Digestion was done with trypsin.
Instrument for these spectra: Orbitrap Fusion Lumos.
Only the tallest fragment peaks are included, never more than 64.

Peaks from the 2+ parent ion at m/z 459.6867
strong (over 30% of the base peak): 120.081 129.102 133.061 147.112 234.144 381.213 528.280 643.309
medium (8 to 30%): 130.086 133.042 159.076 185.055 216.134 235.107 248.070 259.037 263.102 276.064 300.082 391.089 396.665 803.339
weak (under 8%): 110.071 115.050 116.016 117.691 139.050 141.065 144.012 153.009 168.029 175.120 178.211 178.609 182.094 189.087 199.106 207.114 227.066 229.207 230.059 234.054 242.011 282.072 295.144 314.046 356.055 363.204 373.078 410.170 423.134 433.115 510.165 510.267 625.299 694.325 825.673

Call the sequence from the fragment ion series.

Taking the precursor at m/z 459.6867 with its charge of 2+, we get a neutral mass of 917.359 Da.

y ions: C-terminus first, starting mass water plus a proton (19.018):
y1 147.112: +128.094 = K
y2 234.144: +87.032 = S
y3 381.213: +147.069 = F
y4 528.280: +147.067 = F
y5 643.309: +115.029 = D
y6 803.339: +160.030 = C(+57.02)
End of the y ladder to MH+: 115.03 = D

b ions read from the N-terminal end; the starting point is a proton (1.007):
b2 276.064: +275.057 = a gap that could be C(+57.02) + D
b3 391.089: +115.025 = D

Match = DC[Carbamidomethyl]DFFSK, mass (calc.) = 917.359 Da.

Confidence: confident, 99%
Fragment annotation: 120.081 is imm F; 129.102 is y1-H2O; 130.086 is y1-NH3; 133.042 is imm C(cam); 147.112 is y1; 207.114 is internal FS-CO; 216.134 is y2-H2O; 234.144 is y2; 235.107 is internal FS; 248.070 is a2; 263.102 is internal DF; 276.064 is b2; 295.144 is internal FF; 363.204 is y3-H2O; 373.078 is b3-H2O; 381.213 is y3; 391.089 is b3; 410.170 is internal DFF; 423.134 is internal C[Carbamidomethyl]DF; 510.267 is y4-H2O; 528.280 is y4; 625.299 is y5-H2O; 643.309 is y5; 803.339 is y6